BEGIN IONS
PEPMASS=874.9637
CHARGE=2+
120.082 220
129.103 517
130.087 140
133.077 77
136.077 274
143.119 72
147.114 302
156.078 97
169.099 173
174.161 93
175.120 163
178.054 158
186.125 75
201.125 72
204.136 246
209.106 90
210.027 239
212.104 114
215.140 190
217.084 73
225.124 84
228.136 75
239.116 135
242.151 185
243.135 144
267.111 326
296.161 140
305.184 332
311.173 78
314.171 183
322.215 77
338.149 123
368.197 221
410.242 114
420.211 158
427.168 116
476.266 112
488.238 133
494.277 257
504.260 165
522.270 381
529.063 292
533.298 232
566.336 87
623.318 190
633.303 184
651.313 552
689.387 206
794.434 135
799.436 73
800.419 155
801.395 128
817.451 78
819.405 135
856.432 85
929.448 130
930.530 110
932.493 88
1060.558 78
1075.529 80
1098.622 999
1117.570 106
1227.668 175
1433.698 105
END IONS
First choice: ELAAHEPAIQGVLDTGK
P(correct): 99%
Next best: none
Modifications: none; Calculated monoisotopic mass: 1747.9105 Da; Intensity explained: 72%; Cleavages seen: 13 of 16; Taxon: Homo sapiens; Peptide ends: one end was not made by the enzyme; Order not shown by the fragments: E1-L2, A4-H5, P7-A8
Annotated peaks: 147.114 -> y1+; 204.136 -> y2+; 305.184 -> y3+; 420.211 -> y4+; 533.298 -> y5+; 689.387 -> y7+; 817.451 -> y8+; 930.530 -> y9+; 1098.622 -> y11+; 1227.668 -> y12+; 243.135 -> b2+; 314.171 -> b3+; 522.270 -> b5+; 651.313 -> b6+; 819.405 -> b8+; 932.493 -> b9+; 1060.558 -> b10+; 1117.570 -> b11+; 129.103 -> y1-H2O+; 130.087 -> y1-NH3+; 186.125 -> y2-H2O+; 799.436 -> y8-H2O+; 800.419 -> y8-NH3+; 225.124 -> b2-H2O+; 296.161 -> b3-H2O+; 504.260 -> b5-H2O+; 633.303 -> b6-H2O+; 801.395 -> b8-H2O+; 215.140 -> a2+; 494.277 -> a5+; 623.318 -> a6+; 169.099 -> internal-PA; 209.106 -> internal-AH; 217.084 -> internal-DT; 239.116 -> internal-HE-CO; 242.151 -> internal-IQ; 267.111 -> internal-HE; 338.149 -> internal-AHE; 410.242 -> internal-PAIQ; 566.336 -> internal-PAIQGV

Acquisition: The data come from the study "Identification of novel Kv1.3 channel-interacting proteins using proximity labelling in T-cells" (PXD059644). The sample under study is from Homo sapiens. Sample conditions: strain: Jurkat clone E6-1; material: cells; medium: RPMI-1640 with 10% FBS. Protease for the digest: trypsin. Spectra were acquired on Q Exactive. Processing: isotope clusters collapsed and converted to charge 1; other peaks left as measured.